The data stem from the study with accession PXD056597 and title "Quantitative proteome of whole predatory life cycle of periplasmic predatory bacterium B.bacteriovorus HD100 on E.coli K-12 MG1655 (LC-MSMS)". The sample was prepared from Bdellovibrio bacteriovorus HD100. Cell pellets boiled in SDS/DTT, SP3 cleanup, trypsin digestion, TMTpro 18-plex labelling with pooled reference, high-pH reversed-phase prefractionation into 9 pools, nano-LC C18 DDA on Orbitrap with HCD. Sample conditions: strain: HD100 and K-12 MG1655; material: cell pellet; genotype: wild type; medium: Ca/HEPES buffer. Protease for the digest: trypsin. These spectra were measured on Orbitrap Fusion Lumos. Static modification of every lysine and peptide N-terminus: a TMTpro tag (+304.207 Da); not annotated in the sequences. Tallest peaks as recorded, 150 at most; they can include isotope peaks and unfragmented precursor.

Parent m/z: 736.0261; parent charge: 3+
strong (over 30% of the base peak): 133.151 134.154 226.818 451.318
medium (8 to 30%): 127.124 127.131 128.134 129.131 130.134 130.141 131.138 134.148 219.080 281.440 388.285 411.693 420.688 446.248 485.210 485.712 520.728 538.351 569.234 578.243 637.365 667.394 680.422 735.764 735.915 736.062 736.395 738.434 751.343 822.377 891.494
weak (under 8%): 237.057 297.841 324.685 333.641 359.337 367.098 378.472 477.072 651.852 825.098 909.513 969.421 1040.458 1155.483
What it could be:
* DSEDAM[+15.9949]ADLEAAESK - 99%
Chemical formula: C78[13C]14H150N18[15N]4O37S
Monoisotopic mass: 2205.0604 Da
Error: -1.8 ppm
Intensity explained: 48%
Bond coverage: 9 of 14
Species: Bdellovibrio bacteriovorus
Order not shown by the fragments: D1-D4, L9-A11
Matched peaks: 451.318 y1+ | 538.351 y2+ | 667.394 y3+ | 738.434 y4+ | 751.343 b4+ | 822.377 b5+ | 969.421 b6+ | 1040.458 b7+ | 1155.483 b8+ | 127.124 tag reporter | 127.131 tag reporter | 128.134 tag reporter | 129.131 tag reporter | 130.134 tag reporter | 130.141 tag reporter | 131.138 tag reporter | 133.151 tag reporter | 134.148 tag reporter | 134.154 tag reporter